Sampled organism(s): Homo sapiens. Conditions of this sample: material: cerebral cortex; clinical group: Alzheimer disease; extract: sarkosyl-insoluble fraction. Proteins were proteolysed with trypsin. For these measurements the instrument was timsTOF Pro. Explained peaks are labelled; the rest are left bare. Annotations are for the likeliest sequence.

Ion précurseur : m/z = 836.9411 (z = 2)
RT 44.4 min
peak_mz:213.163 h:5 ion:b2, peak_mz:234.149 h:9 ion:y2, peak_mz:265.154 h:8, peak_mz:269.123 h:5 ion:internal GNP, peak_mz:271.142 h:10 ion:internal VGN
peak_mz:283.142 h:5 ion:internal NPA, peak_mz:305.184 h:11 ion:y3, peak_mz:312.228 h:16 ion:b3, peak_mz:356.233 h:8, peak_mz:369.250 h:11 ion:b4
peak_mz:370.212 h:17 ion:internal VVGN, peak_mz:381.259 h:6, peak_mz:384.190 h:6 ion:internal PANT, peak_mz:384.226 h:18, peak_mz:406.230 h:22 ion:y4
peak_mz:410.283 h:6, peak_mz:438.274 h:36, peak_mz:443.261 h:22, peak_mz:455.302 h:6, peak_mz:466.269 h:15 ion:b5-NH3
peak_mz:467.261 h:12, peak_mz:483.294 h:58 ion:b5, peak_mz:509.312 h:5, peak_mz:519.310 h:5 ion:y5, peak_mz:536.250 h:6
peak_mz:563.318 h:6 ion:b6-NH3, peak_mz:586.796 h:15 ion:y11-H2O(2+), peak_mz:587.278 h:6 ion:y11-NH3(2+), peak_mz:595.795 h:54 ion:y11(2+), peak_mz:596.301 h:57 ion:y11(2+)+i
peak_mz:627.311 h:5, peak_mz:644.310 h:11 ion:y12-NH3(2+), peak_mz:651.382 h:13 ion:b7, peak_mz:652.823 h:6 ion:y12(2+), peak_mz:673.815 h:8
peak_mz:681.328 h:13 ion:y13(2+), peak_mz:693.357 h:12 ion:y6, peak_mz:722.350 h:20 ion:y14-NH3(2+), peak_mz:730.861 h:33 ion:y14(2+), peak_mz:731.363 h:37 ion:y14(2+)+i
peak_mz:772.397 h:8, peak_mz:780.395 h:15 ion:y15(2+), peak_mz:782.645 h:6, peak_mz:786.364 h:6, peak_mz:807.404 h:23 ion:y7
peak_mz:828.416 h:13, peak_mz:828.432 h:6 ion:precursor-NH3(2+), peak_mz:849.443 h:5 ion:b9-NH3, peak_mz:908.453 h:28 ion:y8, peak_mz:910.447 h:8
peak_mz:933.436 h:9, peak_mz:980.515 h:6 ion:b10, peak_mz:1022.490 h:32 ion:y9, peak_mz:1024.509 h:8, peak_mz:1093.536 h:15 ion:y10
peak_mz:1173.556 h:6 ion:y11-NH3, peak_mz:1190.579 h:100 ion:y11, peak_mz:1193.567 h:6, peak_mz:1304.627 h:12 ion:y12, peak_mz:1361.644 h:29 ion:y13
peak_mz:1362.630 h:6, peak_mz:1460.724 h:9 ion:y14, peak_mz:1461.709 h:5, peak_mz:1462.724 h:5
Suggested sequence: IVVGNPANTNC(+71.04)LTASK
Chance of being right: 0.99
Could also be: none in contention
Modified residues: propionamide on C11
Molecular formula: C70H121N21O24S
Explained intensity: 77%
Bond coverage: 14 of 15
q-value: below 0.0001
From protein: Malate dehydrogenase, cytoplasmic (MDH1, P40925)
Residues: 127-142
Termini: one end was not made by the enzyme
Order not fixed by the main ion series: S15-K16